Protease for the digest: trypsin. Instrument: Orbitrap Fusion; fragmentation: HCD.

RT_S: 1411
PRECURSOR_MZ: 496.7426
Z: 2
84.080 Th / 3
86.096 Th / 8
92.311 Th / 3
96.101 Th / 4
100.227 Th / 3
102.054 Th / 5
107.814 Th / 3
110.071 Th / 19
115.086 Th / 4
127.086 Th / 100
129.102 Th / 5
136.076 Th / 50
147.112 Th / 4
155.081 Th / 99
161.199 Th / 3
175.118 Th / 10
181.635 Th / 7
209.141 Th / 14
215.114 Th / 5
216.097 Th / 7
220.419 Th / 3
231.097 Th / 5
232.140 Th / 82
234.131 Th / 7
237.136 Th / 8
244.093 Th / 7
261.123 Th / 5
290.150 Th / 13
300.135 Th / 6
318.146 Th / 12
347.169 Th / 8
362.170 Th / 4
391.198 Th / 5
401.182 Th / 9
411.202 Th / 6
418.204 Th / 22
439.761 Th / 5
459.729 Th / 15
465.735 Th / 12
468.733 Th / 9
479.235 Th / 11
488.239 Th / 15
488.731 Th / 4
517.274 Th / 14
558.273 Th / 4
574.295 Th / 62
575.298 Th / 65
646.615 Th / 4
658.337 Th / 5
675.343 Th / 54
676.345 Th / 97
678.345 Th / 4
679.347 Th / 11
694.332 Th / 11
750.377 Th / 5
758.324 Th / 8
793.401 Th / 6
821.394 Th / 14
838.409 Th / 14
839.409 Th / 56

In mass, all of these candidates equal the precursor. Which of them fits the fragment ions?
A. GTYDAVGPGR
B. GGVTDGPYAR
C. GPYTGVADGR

Answer: C

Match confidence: secure
Annotated peaks:
mz,ion
127.086,a2
136.076,Imm-Y
155.081,b2
175.118,y1
215.114,y2-NH3
232.140,y2
244.093,int. ADG
261.123,int. PY
290.150,a3
300.135,b3-H2O
318.146,b3
347.169,y3
362.170,int. PYT
401.182,b4-H2O
418.204,y4
517.274,y5
574.295,y6
675.343,y7
838.409,y8